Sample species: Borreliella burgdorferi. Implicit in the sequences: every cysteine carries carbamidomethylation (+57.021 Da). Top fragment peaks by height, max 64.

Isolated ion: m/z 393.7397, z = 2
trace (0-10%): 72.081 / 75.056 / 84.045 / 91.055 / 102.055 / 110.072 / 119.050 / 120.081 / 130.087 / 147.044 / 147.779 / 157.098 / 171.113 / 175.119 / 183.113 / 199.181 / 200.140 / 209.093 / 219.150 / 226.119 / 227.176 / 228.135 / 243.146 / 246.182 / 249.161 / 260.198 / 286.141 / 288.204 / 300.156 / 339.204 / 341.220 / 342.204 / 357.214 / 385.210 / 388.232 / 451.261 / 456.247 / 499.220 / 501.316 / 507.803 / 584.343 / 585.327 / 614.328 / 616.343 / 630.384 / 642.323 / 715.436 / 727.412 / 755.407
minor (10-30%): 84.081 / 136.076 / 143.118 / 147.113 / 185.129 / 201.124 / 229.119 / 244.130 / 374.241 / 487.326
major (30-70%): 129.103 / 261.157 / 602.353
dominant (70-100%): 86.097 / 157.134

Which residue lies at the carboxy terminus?
The residue is lysine (K).

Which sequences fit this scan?
AIN[Deamidated]ILNK (99%)

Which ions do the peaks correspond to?
imm(K-NH3): 84.081
imm(L/I): 86.097
y1-H2O: 129.103
y1-NH3: 130.087
y1: 147.113
a2: 157.134
b2: 185.129
internal-IL-CO: 199.181
internal-LN-CO: 200.140
internal-IN[Deamidated]-CO: 201.124
internal-IL: 227.176
internal-LN: 228.135
internal-IN[Deamidated]: 229.119
y2-H2O: 243.146
y2-NH3: 244.130
y2: 261.157
b3: 300.156
internal-ILN: 341.220
internal-IN[Deamidated]I: 342.204
y3-NH3: 357.214
y3: 374.241
internal-N[Deamidated]ILN: 456.247
y4: 487.326
y5-NH3: 585.327
y5: 602.353
y6: 715.436

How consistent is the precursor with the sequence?
The theoretical m/z is 393.7396, which gives an error of +0.2 ppm.

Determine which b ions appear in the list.
b2 and b3.

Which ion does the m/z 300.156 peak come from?
m/z 300.156 represents b3, namely the first 3 residues (AIN), charge 1+.

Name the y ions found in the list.
y1, y2, y3, y4, y5 and y6.